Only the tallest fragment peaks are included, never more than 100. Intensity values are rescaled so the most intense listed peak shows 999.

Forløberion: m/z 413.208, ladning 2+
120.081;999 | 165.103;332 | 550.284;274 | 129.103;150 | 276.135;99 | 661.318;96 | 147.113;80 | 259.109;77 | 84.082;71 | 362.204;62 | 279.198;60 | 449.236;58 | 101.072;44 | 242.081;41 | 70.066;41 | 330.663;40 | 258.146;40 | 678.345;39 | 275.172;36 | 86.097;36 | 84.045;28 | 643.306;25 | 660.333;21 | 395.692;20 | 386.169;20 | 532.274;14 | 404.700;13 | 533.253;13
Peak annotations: y1 +K = 147.113; y2 +Q = 275.172; y3 +S = 362.204; y4 +S = 449.236; y5 +T = 550.284; y6 +Q = 678.345; b2 +FQ = 276.135; y1-H2O = 129.103; y2-NH3 = 258.146; y5-H2O = 532.274; y5-NH3 = 533.253; y6-H2O = 660.333; y6-NH3 = 661.318; b2-NH3 = 259.109; precursor-NH3++ = 404.700; Imm-Q-NH3 = 84.045; Imm-K-NH3 = 84.082; Imm-Q = 101.072; Imm-F = 120.081
Plausible peptides:
1) FQTSSQK: 0.99
Modified residues: none | Chemical formula: C35H56N10O13 | Calculated monoisotopic mass: 824.4028 Da | Intensity explained: 78% | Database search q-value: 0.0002 | Neutral mass: 824.401 Da | Residues whose order the peaks leave open: none

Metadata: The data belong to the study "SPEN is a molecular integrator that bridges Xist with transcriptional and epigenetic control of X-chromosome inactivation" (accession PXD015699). Biological source: Mus musculus. Sample details: material: nuclear extract; extract: GFP-trap immunoprecipitate. The enzyme used for digestion was trypsin. The fragmentation method was HCD, and the measurements were made on Q Exactive HF-X.